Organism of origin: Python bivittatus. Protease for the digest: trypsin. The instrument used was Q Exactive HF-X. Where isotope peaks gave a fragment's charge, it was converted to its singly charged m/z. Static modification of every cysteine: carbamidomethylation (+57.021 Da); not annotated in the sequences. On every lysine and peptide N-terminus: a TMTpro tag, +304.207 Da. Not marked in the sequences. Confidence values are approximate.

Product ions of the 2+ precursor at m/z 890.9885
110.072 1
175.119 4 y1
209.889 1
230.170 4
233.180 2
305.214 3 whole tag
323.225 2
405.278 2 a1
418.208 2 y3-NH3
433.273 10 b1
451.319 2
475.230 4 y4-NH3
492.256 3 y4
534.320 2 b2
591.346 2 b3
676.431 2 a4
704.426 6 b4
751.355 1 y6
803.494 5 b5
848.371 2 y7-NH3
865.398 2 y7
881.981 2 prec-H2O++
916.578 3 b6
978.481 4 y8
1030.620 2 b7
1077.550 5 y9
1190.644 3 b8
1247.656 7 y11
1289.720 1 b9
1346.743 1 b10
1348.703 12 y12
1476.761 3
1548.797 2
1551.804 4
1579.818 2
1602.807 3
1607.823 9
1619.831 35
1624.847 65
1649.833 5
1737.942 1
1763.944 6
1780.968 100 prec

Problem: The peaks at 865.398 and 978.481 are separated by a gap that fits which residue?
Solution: The residue matching the gap of 113.083 is leucine or isoleucine (L/I), residue mass 113.084.

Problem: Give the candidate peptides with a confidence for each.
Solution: QTGIVLNCVGPYR
Confidence: confident

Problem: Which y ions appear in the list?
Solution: y1, y4, y6, y7, y8, y9, y11 and y12.

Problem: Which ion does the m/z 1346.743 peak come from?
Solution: The ion b10 gives the peak at m/z 1346.743; it corresponds to the first 10 residues (QTGIVLNCVG), charge 1+.

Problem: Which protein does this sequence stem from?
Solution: Saccharopine dehydrogenase-like oxidoreductase (SCCPDH, A0A9F2WF51), residues 90 to 102.